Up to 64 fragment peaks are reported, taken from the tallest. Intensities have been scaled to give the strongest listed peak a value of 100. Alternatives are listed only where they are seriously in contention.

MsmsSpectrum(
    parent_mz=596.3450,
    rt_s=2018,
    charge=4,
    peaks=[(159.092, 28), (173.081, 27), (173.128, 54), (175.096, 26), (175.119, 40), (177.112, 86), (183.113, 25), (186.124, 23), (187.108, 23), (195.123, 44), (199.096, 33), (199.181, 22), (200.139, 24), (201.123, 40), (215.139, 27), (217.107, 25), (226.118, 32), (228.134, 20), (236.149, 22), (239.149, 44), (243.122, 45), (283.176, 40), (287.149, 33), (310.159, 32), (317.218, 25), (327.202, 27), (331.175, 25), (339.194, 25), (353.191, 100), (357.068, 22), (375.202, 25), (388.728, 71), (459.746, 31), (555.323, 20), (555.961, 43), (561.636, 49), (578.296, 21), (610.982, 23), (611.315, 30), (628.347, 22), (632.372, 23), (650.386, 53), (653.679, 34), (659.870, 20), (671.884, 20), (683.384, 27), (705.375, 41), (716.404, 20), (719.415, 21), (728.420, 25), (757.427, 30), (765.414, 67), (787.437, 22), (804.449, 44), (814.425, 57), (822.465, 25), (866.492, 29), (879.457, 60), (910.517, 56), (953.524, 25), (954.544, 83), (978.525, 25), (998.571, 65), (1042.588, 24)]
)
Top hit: LSGGKLLTQSKTQLLMQALHSK
ID confidence: 90%
Modifications: none; Elemental formula: C104H184N30O31S; Monoisotopic mass: 2381.3465 Da; Bond coverage: 6 of 21; Neutral mass: 2381.351 Da
Identified fragments: a2 = 173.128, b2-H2O = 183.113, b2 = 201.123, y3-H2O = 353.191, y5 = 555.323, b13(2+) = 671.884, y6 = 683.384, b14-H2O(2+) = 719.415, b14(2+) = 728.420, y7 = 814.425

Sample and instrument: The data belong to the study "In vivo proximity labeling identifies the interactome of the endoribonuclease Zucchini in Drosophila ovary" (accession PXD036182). Sampled organism(s): Drosophila melanogaster. Sample details: material: ovary; genotype: transgenic Zucchini-TurboID; treatment: bait: Zucchini-TurboID; extract: streptavidin-enriched biotinylated peptides. Digested with trypsin. The mass spectrometer used was Orbitrap Eclipse, with HCD as the fragmentation method.